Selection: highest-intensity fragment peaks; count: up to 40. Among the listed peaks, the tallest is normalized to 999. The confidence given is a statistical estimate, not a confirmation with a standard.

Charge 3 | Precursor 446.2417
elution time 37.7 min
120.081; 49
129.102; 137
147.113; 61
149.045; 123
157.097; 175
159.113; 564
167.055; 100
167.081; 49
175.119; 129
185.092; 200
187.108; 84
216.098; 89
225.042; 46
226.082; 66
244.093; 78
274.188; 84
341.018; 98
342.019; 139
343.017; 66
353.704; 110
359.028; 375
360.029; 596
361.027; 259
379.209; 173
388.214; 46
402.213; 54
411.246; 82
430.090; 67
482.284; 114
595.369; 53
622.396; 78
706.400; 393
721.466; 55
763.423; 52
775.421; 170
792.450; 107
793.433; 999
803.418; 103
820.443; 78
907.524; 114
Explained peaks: 120.081 -> imm F, 129.102 -> y1-H2O, 147.113 -> y1, 159.113 -> a2, 187.108 -> b2, 622.396 -> y5, 721.466 -> y6, 907.524 -> y8
Best hit: SVNEGEVSFKLK (probable)
Modifications: none; Elemental formula: C59H97N15O20; Theoretical neutral mass: 1335.7034 Da; Share of listed intensity explained: 18%; Backbone bonds with an ion: 5 of 11; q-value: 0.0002; Residues the ladder does not order: S1-V2, N3-E4, G5-E6, S8-L11

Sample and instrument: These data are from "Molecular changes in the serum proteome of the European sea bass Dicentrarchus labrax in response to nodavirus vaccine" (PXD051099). The sample originates from Dicentrarchus labrax. The sample: material: blood serum. Enzymatic digestion was performed using trypsin. Run on Orbitrap Exploris 480.